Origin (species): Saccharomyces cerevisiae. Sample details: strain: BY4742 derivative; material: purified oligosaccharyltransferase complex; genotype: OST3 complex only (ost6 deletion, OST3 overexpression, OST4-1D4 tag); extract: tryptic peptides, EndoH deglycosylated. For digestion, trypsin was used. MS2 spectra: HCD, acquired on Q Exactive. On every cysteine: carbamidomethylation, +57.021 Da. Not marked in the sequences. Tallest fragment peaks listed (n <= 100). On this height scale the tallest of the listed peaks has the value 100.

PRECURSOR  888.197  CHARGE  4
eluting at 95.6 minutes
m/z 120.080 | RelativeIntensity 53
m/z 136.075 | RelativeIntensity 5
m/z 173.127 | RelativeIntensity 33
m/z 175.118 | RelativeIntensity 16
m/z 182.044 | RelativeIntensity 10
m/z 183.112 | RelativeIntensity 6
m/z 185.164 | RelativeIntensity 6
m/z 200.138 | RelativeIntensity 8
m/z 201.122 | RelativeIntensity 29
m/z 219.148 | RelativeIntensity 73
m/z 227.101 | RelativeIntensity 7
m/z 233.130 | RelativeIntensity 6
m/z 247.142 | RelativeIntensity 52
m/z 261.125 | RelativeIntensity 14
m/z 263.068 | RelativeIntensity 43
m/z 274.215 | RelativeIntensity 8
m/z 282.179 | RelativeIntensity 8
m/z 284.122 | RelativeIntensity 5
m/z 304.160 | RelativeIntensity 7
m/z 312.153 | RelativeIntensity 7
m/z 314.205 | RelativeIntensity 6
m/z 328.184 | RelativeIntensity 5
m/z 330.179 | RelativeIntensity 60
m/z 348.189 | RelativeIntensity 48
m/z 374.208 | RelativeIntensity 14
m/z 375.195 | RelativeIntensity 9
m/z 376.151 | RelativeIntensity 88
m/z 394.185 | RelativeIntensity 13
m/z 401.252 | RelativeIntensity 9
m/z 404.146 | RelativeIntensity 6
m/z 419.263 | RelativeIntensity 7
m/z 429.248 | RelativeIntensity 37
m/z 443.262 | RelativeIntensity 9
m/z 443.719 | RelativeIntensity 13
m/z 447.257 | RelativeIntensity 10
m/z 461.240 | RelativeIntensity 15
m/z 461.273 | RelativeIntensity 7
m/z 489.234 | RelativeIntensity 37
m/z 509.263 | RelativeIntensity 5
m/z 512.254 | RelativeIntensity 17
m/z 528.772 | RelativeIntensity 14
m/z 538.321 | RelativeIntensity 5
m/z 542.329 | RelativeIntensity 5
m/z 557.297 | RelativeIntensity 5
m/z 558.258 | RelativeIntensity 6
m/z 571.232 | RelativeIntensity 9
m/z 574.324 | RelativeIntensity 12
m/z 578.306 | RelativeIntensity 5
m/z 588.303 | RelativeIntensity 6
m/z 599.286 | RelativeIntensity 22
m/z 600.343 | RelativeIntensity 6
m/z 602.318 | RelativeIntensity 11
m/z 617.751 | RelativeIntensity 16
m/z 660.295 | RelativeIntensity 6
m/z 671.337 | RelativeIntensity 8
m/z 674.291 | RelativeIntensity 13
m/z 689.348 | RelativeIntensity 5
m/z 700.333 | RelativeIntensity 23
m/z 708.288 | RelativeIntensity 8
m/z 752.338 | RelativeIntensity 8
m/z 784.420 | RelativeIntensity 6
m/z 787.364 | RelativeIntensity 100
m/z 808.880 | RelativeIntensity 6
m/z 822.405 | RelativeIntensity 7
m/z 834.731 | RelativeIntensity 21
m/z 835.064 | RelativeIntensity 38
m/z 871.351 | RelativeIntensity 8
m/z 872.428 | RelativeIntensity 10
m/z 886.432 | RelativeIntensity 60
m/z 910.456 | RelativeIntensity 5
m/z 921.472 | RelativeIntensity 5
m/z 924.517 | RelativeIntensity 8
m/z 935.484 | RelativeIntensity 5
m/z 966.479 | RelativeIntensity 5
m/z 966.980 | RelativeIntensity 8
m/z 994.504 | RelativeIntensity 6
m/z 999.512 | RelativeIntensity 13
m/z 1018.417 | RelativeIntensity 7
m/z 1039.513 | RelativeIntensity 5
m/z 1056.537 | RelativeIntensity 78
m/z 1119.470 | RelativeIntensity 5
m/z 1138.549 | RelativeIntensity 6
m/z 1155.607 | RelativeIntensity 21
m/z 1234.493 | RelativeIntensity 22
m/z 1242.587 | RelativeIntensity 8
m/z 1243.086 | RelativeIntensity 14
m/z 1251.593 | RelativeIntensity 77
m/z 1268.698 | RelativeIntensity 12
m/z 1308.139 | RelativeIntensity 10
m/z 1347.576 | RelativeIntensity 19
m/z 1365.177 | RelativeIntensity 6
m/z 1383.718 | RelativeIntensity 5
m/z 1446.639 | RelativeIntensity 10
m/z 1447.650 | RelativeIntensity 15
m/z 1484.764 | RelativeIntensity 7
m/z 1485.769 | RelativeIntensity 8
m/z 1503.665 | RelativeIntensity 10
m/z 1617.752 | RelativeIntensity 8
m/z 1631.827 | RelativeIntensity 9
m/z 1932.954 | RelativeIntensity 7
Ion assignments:
- 175.12: y1
- 304.16: y2
- 375.20: y3
- 512.25: y4
- 599.29: y5
- 700.33: y6
- 787.36: y7
- 394.19: y7 2+
- 886.43: y8
- 443.72: y8 2+
- 999.51: y9
- 1056.54: y10
- 528.77: y10 2+
- 1155.61: y11
- 578.31: y11 2+
- 1268.70: y12
- 1383.72: y13
- 1484.76: y14
- 1631.83: y15
- 966.48: y17 2+
- 1138.55: y21 2+
- 1251.59: y23 2+
- 834.73: y23 3+
- 1308.14: y24 2+
- 872.43: y24 3+
- 247.14: b2
- 348.19: b3
- 447.26: b4
- 822.41: b7
- 935.48: b8
- 1039.51: y10-NH3
- 1242.59: y23-H2O 2+
- 1243.09: y23-NH3 2+
- 330.18: b3-H2O
- 429.25: b4-H2O
- 542.33: b5-H2O
- 1485.77: b14-H2O
- 219.15: a2
- 419.26: a4
- 173.13: internal-VT-CO
- 183.11: internal-VT-H2O
- 201.12: internal-VT
- 227.10: internal-PE
- 233.13: internal-M(+15.99)L-CO
- 261.13: internal-M(+15.99)L
- 263.07: internal-DM(+15.99)
- 284.12: internal-PEG
- 314.21: internal-TVL
- 328.18: internal-VLD
- 374.21: internal-M(+15.99)LL
- 376.15: internal-LDM(+15.99)
- 489.23: internal-LDM(+15.99)L
- 571.23: internal-PEGATD
- 120.08: immonium F
- 136.08: immonium Y
- 835.06: y23 3+ 13C
- 966.98: y17 2+ 13C
Top candidate: FVTVLDM(+15.99)LLPEGATDHYFTDLVGLVSTSHAER
Probability: 0.99
Mods: oxidation on M7; Cleavages seen: 23 of 31; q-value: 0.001; Species: Saccharomyces cerevisiae